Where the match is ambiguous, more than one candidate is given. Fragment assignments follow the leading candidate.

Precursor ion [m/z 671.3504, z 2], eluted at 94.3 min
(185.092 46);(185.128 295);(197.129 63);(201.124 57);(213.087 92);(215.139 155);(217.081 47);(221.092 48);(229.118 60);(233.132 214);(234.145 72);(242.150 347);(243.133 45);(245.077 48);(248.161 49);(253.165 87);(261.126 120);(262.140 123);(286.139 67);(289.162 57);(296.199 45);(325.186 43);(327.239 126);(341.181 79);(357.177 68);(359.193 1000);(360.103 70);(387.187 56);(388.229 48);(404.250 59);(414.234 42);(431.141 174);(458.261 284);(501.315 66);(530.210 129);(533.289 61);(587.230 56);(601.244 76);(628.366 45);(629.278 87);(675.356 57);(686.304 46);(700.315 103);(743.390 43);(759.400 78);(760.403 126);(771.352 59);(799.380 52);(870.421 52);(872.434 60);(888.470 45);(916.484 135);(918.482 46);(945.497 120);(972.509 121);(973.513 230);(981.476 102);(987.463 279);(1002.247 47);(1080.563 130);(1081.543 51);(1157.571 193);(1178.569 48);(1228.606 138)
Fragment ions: y2 262.140; y3 359.193; y4 458.261; y6 628.366; y7 743.390; y8 872.434; y9 987.463; y11 1157.571; y12 1228.606; b2 185.128; b3 242.150; b11 1080.563; y3-H2O 341.181; internal PD-CO 185.092; internal VP 197.129; internal ID-CO 201.124; internal PD 213.087; internal DE-CO 217.081; internal ID 229.118; internal DE 245.077; internal GID 286.139; internal VVP 296.199; internal AGID 357.177; internal DED 360.103; internal DEDA 431.141
Possible identities:
  IAGIDEDAVVPDK (confident)
Mods: none; Chemical formula: C58H96N14O22; Calculated mass: 1340.6824 Da; Mass error: +2.9 ppm; Matched intensity: 55%; Bonds covered: 10 of 12; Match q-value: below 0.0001; Protein match: UvrABC system protein A (uvrA2, Q8KF05); Position in protein: 290-302; Species: Chlorobaculum tepidum; Precursor neutral mass: 1340.686 Da; Order not shown by the fragments: A8-V9, D12-K13
Probable second peptide in the scan: YGM(+15.99)GGVEELVNR, charge 2, m/z 670.32; its peaks: b2 221.092; y2 289.162; y3 388.229; y4 501.315; y6 759.400; y9 972.509

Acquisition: The sample was obtained from Chlorobaculum tepidum TLS. Sample details: material: whole cell lysate; time: 40 hours post incubation. The enzyme used for digestion was trypsin. Precursors were fragmented using HCD.